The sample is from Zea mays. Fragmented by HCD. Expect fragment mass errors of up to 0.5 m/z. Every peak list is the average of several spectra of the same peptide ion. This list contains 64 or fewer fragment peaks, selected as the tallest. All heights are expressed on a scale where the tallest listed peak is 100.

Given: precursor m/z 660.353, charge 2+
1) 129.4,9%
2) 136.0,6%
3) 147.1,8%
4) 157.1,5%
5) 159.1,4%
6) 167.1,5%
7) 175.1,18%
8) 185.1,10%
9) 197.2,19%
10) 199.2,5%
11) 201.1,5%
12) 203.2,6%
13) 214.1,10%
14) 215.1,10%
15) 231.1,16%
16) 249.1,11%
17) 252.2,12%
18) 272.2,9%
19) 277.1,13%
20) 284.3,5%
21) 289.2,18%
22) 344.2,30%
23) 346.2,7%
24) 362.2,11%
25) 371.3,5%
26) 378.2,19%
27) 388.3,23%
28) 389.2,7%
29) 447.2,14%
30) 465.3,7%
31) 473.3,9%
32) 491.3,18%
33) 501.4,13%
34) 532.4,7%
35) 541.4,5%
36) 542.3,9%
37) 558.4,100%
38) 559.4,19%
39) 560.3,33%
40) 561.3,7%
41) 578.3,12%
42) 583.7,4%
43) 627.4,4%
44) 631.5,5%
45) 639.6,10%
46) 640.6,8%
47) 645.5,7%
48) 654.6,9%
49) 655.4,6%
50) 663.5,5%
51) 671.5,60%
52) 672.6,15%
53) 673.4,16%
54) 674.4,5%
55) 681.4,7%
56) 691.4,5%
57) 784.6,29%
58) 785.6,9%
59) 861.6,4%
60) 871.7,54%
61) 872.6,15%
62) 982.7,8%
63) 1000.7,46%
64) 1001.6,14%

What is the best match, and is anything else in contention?
ATM(ox)ESLIGLVNR (99%)

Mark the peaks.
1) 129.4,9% unassigned
2) 136.0,6% unassigned
3) 147.1,8% unassigned
4) 157.1,5% y1-18
5) 159.1,4% unassigned
6) 167.1,5% unassigned
7) 175.1,18% y1
8) 185.1,10% unassigned
9) 197.2,19% unassigned
10) 199.2,5% unassigned
11) 201.1,5% unassigned
12) 203.2,6% unassigned
13) 214.1,10% unassigned
14) 215.1,10% unassigned
15) 231.1,16% unassigned
16) 249.1,11% unassigned
17) 252.2,12% unassigned
18) 272.2,9% y2-17
19) 277.1,13% unassigned
20) 284.3,5% unassigned
21) 289.2,18% y2
22) 344.2,30% unassigned
23) 346.2,7% unassigned
24) 362.2,11% unassigned
25) 371.3,5% y3-17
26) 378.2,19% unassigned
27) 388.3,23% y3
28) 389.2,7% y3 isotope
29) 447.2,14% unassigned
30) 465.3,7% unassigned
31) 473.3,9% unassigned
32) 491.3,18% unassigned
33) 501.4,13% y4
34) 532.4,7% unassigned
35) 541.4,5% y5-17
36) 542.3,9% unassigned
37) 558.4,100% y5
38) 559.4,19% y5 isotope
39) 560.3,33% unassigned
40) 561.3,7% unassigned
41) 578.3,12% unassigned
42) 583.7,4% unassigned
43) 627.4,4% unassigned
44) 631.5,5% b6-18
45) 639.6,10% unassigned
46) 640.6,8% unassigned
47) 645.5,7% unassigned
48) 654.6,9% unassigned
49) 655.4,6% unassigned
50) 663.5,5% unassigned
51) 671.5,60% y6
52) 672.6,15% y6 isotope
53) 673.4,16% unassigned
54) 674.4,5% unassigned
55) 681.4,7% unassigned
56) 691.4,5% unassigned
57) 784.6,29% y7
58) 785.6,9% y7 isotope
59) 861.6,4% unassigned
60) 871.7,54% y8
61) 872.6,15% y8 isotope
62) 982.7,8% y9-18
63) 1000.7,46% y9
64) 1001.6,14% y9 isotope